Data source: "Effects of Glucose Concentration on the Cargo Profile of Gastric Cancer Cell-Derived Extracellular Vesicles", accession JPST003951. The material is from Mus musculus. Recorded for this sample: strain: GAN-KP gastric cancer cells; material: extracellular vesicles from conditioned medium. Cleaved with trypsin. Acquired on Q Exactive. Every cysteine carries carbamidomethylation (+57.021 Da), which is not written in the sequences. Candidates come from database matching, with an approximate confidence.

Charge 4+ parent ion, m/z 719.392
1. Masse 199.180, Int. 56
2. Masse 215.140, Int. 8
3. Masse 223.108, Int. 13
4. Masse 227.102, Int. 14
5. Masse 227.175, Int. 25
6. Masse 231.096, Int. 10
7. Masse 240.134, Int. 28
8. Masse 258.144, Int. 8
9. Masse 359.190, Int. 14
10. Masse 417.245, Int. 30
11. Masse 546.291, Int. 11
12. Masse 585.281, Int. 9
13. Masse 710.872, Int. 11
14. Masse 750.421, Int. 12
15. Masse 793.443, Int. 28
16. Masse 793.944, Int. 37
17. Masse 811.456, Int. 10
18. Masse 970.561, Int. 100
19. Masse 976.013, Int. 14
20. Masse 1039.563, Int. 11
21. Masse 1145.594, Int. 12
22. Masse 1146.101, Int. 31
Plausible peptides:
1. IIEKTPEIDSYSTEGLKPTLLEGNVK: good
Mods: none | Formula: C128H212N30O44 | Intensity explained: 91% | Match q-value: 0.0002 | Protein match: ATP-dependent translocase ABCB1 (Abcb1b, P06795) | Taxon: Mus musculus | Observed mass: 2873.539 Da
Ion assignments: 199.18 -> a2, 215.14 -> int TL, 227.10 -> int PE, 227.18 -> b2, 231.10 -> int TE, 240.13 -> int EK-H2O, 258.14 -> int EK, 359.19 -> int EKT, 417.25 -> y4, 546.29 -> y5, 793.44 -> y15(2+), 793.94 -> y15(2+) iso1, 811.46 -> b7, 970.56 -> y9, 976.01 -> y18(2+), 1039.56 -> b9, 1145.59 -> y21(2+), 1146.10 -> y21(2+) iso1